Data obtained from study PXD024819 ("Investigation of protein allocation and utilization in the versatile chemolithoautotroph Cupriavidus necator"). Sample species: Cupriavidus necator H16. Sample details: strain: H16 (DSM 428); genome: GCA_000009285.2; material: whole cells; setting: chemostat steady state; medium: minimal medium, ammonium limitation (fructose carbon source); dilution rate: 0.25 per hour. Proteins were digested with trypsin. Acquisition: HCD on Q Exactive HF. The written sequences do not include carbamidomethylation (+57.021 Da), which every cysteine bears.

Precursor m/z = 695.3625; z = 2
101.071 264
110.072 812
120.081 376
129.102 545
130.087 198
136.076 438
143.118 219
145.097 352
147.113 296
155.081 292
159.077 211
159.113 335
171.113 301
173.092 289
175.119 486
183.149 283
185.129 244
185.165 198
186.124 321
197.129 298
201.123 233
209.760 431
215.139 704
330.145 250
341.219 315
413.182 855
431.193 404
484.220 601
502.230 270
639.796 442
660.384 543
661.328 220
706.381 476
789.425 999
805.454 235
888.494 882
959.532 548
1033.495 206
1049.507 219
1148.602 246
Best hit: [Gln->pyro-Glu]-QFATAVEYRPPK
Match probability: 0.99
PTMs: cyclisation to pyroglutamate on the N-terminus
Elemental formula: C65H96N16O18
Theoretical neutral mass: 1388.7089 Da
Mass error: +1.1 ppm
Intensity explained: 60%
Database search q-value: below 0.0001
Source protein: Negative regulator of sigma24 activity (rseB, Q0K8M7)
Location: 345-356
Measured neutral mass: 1388.710 Da
Residues the ladder does not order: Q1-A3, Y8-R9
Assignments:
ion	m/z
immonium Q	101.071
immonium F	120.081
y_1-H2O	129.102
y_1-NH3	130.087
immonium Y	136.076
internal AV-CO	143.118
internal AT-CO	145.097
y_1	147.113
internal AT-H2O	155.081
internal AV	171.113
internal AT	173.092
b_3	330.145
y_3	341.219
b_4-H2O	413.182
b_4	431.193
b_5-H2O	484.220
b_5	502.230
y_5	660.384
y_6	789.425
y_7	888.494
y_8	959.532
b_9	1049.507